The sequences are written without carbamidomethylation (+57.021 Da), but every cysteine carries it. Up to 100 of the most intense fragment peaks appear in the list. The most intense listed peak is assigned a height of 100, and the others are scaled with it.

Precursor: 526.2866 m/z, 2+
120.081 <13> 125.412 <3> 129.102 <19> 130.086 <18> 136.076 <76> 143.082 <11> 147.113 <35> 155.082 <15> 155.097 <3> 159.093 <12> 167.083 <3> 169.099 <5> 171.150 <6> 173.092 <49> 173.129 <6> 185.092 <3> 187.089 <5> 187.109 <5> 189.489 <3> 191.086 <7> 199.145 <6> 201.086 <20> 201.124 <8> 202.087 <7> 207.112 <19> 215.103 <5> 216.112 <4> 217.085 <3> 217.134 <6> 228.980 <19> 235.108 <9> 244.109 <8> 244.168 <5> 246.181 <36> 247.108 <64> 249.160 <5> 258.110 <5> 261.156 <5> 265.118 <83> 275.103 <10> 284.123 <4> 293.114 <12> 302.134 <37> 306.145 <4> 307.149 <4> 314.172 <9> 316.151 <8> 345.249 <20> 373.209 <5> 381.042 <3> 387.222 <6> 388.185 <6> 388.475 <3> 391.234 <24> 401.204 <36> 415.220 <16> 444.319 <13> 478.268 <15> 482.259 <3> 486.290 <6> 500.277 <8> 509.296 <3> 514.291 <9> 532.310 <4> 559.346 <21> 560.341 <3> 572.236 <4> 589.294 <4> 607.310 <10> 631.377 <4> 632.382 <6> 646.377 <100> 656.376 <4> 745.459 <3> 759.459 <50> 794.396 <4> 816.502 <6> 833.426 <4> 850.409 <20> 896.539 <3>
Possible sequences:
#1 EYLSDVVVK	0.99
Chemical formula: C48H78N10O16
Calculated monoisotopic mass: 1050.5597 Da
Error: -1.0 ppm
Matched intensity: 57%
Backbone bonds with an ion: 7 of 8
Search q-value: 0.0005
Precursor neutral mass: 1050.559 Da
Annotated peaks: y1-H2O+ at 129.10, y1-NH3+ at 130.09, immonium Y at 136.08, y1+ at 147.11, internal VV-CO at 171.15, internal LS-CO at 173.13, internal DV-CO at 187.11, internal VV at 199.15, internal LS at 201.12, internal DV at 215.10, y2+ at 246.18, a2+ at 265.12, b2-H2O+ at 275.10, internal SDV-H2O at 284.12, b2+ at 293.11, internal SDV at 302.13, internal DVV at 314.17, internal LSD at 316.15, y3+ at 345.25, b3-H2O+ at 388.19, internal SDVV at 401.20, internal LSDV at 415.22, y4+ at 444.32, y5+ at 559.35, y6+ at 646.38, y7+ at 759.46
Looks chimeric with: AEGWESPFK (2+, m/z 525.75): b2+ at 201.09, b3+ at 258.11, y3+ at 391.23, y4+ at 478.27, y5+ at 607.31, y7+ at 850.41

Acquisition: Sample conditions: organism: Metallosphaera javensis; material: whole cells; treatment: none (host monoculture). The proteins were cleaved with trypsin. Precursors were fragmented using HCD; instrument: Orbitrap Exploris 480.